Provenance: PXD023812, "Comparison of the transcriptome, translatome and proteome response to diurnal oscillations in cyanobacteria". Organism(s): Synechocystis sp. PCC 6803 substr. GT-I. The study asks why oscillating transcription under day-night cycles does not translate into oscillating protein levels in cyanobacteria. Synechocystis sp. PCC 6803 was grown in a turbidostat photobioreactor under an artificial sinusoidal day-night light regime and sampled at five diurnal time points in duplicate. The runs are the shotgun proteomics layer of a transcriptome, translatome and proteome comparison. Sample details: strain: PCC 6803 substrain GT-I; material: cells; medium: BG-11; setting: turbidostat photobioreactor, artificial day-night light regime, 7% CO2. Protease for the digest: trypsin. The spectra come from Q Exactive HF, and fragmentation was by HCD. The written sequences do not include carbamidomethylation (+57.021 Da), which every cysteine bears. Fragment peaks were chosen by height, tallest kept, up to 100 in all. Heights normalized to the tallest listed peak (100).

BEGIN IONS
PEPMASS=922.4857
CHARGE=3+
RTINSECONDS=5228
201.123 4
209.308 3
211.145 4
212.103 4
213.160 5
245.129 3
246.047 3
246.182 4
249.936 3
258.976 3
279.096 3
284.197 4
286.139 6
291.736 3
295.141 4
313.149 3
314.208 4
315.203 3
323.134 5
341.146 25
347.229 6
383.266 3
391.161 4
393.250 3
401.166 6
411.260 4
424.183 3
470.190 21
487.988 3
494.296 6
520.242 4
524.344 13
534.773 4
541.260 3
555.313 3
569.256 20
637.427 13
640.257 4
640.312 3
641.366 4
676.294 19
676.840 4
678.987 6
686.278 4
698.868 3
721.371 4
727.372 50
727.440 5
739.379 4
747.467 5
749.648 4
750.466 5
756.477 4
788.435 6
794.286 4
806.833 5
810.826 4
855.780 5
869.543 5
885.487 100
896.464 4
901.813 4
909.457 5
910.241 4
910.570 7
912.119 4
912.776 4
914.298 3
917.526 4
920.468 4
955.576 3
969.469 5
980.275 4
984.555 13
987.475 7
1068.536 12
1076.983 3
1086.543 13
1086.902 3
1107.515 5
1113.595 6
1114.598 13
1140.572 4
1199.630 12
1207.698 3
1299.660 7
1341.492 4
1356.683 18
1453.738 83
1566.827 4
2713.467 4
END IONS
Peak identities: 246.18 -> y2 +VK; 347.23 -> y3 +T; 494.30 -> y4 +F; 641.37 -> y5 +F; 788.44 -> y6 +F; 885.49 -> y7 +P; 984.56 -> y8 +V; 1113.60 -> y9 +E; 1299.66 -> y11 +GE; 1356.68 -> y12 +G; 1453.74 -> y13 +P; 727.37 -> y13++; 1566.83 -> y14 +L; 286.14 -> b3 +DGI; 401.17 -> b4 +D; 676.29 -> b6 +FQ; 987.48 -> b9 +PIT; 1086.54 -> b10 +V; 1199.63 -> b11 +L; 969.47 -> b9-H2O; 1068.54 -> b10-H2O; 201.12 -> TV internal; 211.15 -> PI internal; 212.10 -> PGG internal; 213.16 -> VL internal; 245.13 -> PF internal; 314.21 -> ITV internal; 341.15 -> PGGE internal; 391.16 -> DFQ internal; 411.26 -> PITV internal; 470.19 -> PGGEE internal; 524.34 -> PITVL internal; 569.26 -> PGGEEV internal; 637.43 -> PITVLL internal; 640.31 -> PFFFT internal; 739.38 -> PFFFTV internal
Leading candidate: DGIDFQPITVLLPGGEEVPFFFTVK (near certain)
PTMs: none; Chemical formula: C133H197N27O37; Cleavages seen: 17 of 24; Protein's organism: Synechocystis sp.; Measured neutral mass: 2764.435 Da; Residues the ladder does not order: D1-I3, F5-Q6, P7-T9, G15-E16, V24-K25